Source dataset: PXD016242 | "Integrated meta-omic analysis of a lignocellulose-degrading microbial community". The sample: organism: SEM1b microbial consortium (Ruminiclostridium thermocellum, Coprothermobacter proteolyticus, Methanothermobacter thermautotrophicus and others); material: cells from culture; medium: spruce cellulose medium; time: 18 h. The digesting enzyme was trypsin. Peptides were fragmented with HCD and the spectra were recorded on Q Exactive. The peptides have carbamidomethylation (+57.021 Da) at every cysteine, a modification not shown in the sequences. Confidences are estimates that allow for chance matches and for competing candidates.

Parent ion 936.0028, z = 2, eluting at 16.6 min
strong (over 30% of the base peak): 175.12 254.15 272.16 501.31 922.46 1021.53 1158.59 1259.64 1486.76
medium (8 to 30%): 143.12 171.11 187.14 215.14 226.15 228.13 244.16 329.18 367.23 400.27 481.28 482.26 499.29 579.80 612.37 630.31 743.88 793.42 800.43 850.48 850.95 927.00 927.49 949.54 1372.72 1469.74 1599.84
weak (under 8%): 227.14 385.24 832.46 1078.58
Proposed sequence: GITINITHVEYETPKR (prob. 0.99)
Chemical formula: C83H135N23O26 | Theoretical neutral mass: 1869.9949 Da | Precursor error: -2.0 ppm | Intensity explained: 98% | Cleavages seen: 12 of 15 | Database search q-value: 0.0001 | Protein match: Elongation factor Tu (tuf, B5Y989) | Species: Coprothermobacter proteolyticus | Precursor neutral mass: 1869.991 Da | Residues whose order the peaks leave open: G1-I2, Y11-E12, P14-K15
Labelled peaks: 143.12 a(2)+ | 171.11 b(2)+ | 175.12 y(1)+ | 187.14 internal IT-CO | 215.14 internal IT | 226.15 internal PK | 228.13 internal IN | 244.16 a(3)+ | 254.15 b(3)-H2O+ | 272.16 b(3)+ | 329.18 internal TIN | 367.23 b(4)-H2O+ | 385.24 b(4)+ | 400.27 y(3)+ | 481.28 b(5)-H2O+ | 482.26 b(5)-NH3+ | 499.29 b(5)+ | 501.31 y(4)+ | 579.80 y(9)++ | 612.37 b(6)+ | 743.88 y(12)++ | 793.42 y(6)+ | 800.43 y(13)++ | 832.46 b(8)-H2O+ | 850.48 b(8)+ | 850.95 y(14)++ | 922.46 y(7)+ | 927.00 prec-H2O++ | 927.49 prec-NH3++ | 949.54 b(9)+ | 1021.53 y(8)+ | 1078.58 b(10)+ | 1158.59 y(9)+ | 1259.64 y(10)+ | 1372.72 y(11)+ | 1469.74 y(12)-NH3+ | 1486.76 y(12)+ | 1599.84 y(13)+